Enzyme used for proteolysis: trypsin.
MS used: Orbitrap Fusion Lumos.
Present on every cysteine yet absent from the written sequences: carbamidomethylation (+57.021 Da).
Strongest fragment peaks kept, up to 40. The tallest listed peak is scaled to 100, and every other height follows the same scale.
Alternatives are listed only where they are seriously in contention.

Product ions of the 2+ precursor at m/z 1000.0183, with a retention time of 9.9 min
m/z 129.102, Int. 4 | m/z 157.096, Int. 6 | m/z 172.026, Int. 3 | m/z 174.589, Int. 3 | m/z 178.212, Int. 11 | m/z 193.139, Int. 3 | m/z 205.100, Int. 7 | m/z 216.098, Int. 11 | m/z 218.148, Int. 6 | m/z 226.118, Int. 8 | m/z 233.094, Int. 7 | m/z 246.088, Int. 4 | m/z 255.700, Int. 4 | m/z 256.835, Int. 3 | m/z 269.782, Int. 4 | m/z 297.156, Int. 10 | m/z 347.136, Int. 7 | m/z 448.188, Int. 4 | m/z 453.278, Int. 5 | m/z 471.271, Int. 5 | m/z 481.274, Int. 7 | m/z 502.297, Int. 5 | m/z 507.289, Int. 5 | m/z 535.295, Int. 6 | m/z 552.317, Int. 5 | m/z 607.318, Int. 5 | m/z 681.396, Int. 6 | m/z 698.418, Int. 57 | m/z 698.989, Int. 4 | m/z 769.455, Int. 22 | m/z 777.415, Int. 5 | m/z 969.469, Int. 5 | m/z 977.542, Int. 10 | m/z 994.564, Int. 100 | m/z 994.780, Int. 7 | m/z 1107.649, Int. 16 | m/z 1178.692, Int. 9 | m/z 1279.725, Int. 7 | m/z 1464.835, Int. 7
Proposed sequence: TMNTSGQTALPQAPVNGLAK
P(correct): 99%
Close rivals: none
Monoisotopic mass: 1998.0204 Da
Precursor mass error: +0.8 ppm
Explained intensity: 79%
Order taken from the database: T1-M2, G6-Q7, P11-Q12, P14-V15, N16-L18, A19-K20
Marked peaks:
| m/z | ion |
|---|---|
| 129.102 | y1-H2O |
| 205.100 | a2 |
| 216.098 | int NT |
| 218.148 | y2 |
| 226.118 | int PQ |
| 233.094 | b2 |
| 297.156 | int PQA |
| 347.136 | b3 |
| 448.188 | b4 |
| 481.274 | int PVNGL |
| 502.297 | y5 |
| 552.317 | int PVNGLA |
| 607.318 | int PQAPVN |
| 681.396 | y7-NH3 |
| 698.418 | y7 |
| 769.455 | y8 |
| 977.542 | y10-NH3 |
| 994.564 | y10 |
| 1107.649 | y11 |
| 1178.692 | y12 |
| 1279.725 | y13 |
| 1464.835 | y15 |